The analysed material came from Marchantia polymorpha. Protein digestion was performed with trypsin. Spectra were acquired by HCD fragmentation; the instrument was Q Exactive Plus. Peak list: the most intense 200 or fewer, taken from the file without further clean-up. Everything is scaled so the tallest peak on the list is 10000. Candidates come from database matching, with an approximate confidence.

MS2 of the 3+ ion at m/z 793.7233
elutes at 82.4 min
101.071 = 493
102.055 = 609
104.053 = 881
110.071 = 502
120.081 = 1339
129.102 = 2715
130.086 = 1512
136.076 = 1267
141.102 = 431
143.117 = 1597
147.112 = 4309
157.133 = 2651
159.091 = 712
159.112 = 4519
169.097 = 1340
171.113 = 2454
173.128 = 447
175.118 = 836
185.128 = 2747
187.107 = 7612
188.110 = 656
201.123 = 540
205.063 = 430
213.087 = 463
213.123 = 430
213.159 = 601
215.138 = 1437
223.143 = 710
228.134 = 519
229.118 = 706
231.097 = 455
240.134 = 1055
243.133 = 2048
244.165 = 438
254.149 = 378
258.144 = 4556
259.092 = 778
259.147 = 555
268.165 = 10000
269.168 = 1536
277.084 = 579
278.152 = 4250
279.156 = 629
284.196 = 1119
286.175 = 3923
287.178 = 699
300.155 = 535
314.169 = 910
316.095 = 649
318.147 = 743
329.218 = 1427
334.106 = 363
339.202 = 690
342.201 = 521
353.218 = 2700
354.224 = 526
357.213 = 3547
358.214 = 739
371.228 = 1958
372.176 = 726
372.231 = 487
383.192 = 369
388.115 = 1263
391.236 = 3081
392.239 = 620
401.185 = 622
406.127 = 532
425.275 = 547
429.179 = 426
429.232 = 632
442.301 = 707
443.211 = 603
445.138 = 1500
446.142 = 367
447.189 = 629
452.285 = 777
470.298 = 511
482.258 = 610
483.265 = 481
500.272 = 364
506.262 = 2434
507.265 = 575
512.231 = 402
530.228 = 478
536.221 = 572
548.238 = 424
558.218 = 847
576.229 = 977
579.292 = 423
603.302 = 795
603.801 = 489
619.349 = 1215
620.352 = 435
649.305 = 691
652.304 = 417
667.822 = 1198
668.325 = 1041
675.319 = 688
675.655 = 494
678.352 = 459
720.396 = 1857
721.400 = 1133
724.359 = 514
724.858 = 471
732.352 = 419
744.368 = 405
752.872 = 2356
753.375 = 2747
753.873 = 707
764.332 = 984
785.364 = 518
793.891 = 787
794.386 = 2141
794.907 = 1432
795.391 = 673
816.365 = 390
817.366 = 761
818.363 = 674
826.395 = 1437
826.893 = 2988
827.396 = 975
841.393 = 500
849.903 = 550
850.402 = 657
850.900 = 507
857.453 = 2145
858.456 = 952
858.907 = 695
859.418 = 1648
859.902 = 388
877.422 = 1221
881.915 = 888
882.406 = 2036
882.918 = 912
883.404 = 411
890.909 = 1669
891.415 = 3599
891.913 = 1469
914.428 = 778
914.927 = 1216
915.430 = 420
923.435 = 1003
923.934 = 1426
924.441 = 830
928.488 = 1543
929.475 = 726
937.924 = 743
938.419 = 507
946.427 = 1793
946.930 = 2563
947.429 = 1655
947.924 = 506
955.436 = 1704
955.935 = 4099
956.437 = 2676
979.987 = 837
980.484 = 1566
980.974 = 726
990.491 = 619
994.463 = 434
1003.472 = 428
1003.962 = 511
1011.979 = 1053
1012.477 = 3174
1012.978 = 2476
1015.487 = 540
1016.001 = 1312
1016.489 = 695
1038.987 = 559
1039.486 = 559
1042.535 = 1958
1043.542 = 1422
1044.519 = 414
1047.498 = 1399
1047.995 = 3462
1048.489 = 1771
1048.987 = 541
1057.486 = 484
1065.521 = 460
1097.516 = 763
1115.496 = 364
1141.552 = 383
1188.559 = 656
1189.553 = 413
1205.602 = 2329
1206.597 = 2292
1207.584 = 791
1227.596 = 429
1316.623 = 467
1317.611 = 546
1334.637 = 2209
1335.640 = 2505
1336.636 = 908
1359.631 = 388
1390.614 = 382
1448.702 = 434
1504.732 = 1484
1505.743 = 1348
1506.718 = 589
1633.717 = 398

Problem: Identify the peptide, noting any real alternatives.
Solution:
- VSVALEEM(+15.99)GLEYNAHTIDIMK | 99%

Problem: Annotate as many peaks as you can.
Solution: 147.112 [y1], 278.152 [y2], 391.236 [y3], 506.262 [y4], 619.349 [y5], 720.396 [y6], 857.453 [y7], 429.232 [y7^2], 928.488 [y8], 1042.535 [y9], 1205.602 [y10], 603.302 [y10^2], 1334.637 [y11], 667.822 [y11^2], 724.359 [y12^2], 1504.732 [y13], 752.872 [y13^2], 826.395 [y14^2], 890.909 [y15^2], 955.436 [y16^2], 1011.979 [y17^2], 1047.498 [y18^2], 187.107 [b2], 286.175 [b3], 357.213 [b4], 470.298 [b5], 129.102 [y1-H2O], 130.086 [y1-NH3], 1188.559 [y10-NH3], 1316.623 [y11-H2O], 1317.611 [y11-NH3], 744.368 [y13-NH3^2], 881.915 [y15-H2O^2], 882.406 [y15-NH3^2], 923.435 [y16-CH4SO^2], 946.427 [y16-H2O^2], 946.930 [y16-NH3^2], 1003.472 [y17-NH3^2], 1038.987 [y18-NH3^2], 169.097 [b2-H2O], 268.165 [b3-H2O], 339.202 [b4-H2O], 452.285 [b5-H2O], 914.428 [b9-H2O], 159.112 [a2], 329.218 [a4], 442.301 [a5], 143.117 [internal VA-CO], 157.133 [internal AL-CO], 171.113 [internal VA], 185.128 [internal AL], 201.123 [internal ID-CO], 205.063 [internal M(+15.99)G], 215.138 [internal TI], 229.118 [internal ID], 231.097 [internal EE-CO], 240.134 [internal SVA-H2O], 243.133 [internal LE], 258.144 [internal SVA], 259.092 [internal EE], 277.084 [internal EM(+15.99)], 284.196 [internal VAL], 300.155 [internal GLE], 314.169 [internal ALE], 316.095 [internal EM(+15.99)G-H2O], 318.147 [internal M(+15.99)GL], 334.106 [internal EM(+15.99)G], 342.201 [internal IDI], 371.228 [internal SVAL], 372.176 [internal LEE], 388.115 [internal EEM(+15.99)-H2O], 406.127 [internal EEM(+15.99)], 443.211 [internal ALEE], 447.189 [internal EM(+15.99)GL], 102.055 [E immonium], 104.053 [M immonium], 110.071 [H immonium], 136.076 [Y immonium], 188.110 [b2+i], 259.147 [internal SVA+i], 269.168 [b3-H2O+i], 279.156 [y2+i], 287.178 [b3+i], 358.214 [b4+i], 372.231 [internal SVAL+i], 392.239 [y3+i], 507.265 [y4+i], 603.801 [y10^2+i], 620.352 [y5+i], 668.325 [y11^2+i], 721.400 [y6+i], 724.858 [y12^2+i], 753.375 [y13^2+i], 753.873 [y13^2+2i], 858.456 [y7+i], 915.430 [b9-H2O+i], 923.934 [y16-CH4SO^2+i], 924.441 [y16-CH4SO^2+2i], 947.429 [y16-NH3^2+i], 947.924 [y16-NH3^2+2i], 1039.486 [y18-NH3^2+i], 1043.542 [y9+i], 1047.995 [y18^2+i], 1048.489 [y18^2+2i], 1048.987 [y18^2+3i], 1189.553 [y10-NH3+i], 1206.597 [y10+i], 1335.640 [y11+i], 1336.636 [y11+2i], 1505.743 [y13+i]

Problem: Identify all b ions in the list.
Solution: b2, b3, b4 and b5.